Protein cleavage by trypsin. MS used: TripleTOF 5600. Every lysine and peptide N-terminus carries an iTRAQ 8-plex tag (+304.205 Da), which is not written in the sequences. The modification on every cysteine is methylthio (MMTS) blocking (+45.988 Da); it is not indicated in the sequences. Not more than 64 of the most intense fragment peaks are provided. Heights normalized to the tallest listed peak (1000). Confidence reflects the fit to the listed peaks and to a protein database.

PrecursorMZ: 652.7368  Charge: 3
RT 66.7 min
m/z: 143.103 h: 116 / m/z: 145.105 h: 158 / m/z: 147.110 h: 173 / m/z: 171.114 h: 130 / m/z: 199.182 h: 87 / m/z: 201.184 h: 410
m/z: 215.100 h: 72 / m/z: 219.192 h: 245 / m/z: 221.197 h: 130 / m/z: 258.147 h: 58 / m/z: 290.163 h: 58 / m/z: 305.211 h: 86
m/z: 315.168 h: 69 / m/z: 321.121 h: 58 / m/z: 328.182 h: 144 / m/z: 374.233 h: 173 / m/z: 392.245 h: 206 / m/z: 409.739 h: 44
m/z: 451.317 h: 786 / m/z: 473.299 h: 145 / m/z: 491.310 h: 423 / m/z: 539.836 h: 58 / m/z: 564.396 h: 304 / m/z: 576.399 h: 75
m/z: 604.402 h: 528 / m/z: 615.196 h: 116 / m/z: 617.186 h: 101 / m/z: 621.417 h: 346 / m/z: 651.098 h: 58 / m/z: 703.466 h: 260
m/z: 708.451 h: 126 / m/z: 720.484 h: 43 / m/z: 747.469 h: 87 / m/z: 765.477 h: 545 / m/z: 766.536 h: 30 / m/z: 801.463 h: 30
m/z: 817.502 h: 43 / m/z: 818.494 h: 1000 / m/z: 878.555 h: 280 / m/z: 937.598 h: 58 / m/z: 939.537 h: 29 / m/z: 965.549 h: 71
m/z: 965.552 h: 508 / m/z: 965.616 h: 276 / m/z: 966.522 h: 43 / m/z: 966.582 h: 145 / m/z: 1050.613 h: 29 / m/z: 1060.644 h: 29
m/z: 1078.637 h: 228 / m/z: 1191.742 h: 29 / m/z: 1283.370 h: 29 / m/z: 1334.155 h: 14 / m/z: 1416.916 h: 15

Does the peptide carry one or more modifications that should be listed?
No, nothing to report.

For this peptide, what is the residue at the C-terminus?
K, lysine.

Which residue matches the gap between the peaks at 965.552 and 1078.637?
Between the peaks lies a gap of 113.085, matching leucine or isoleucine (L/I), for which the residue mass is 113.084.

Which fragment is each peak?
451.317,y1 +K
564.396,y2 +L
621.417,y3 +G
708.451,y4 +S
765.477,y5 +G
878.555,y6 +I
392.245,b1 +S
491.310,b2 +V
604.402,b3 +L
703.466,b4 +V
818.494,b5 +D
965.552,b6 +F
1078.637,b7 +L
1191.742,b8 +I
747.469,y5-H2O
374.233,y5-H2O++
473.299,b2-H2O
1060.644,b7-H2O
576.399,a3
171.114,internal-IG
215.100,internal-VD
305.211,tag ion

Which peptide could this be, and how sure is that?
SVLVDFLIGSGLK - 99%

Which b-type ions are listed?
b1, b2, b3, b4, b5, b6, b7 and b8.

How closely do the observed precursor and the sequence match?
We calculate m/z 652.7378, so the error is -1.6 ppm.

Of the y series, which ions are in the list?
y1, y2, y3, y4, y5 and y6.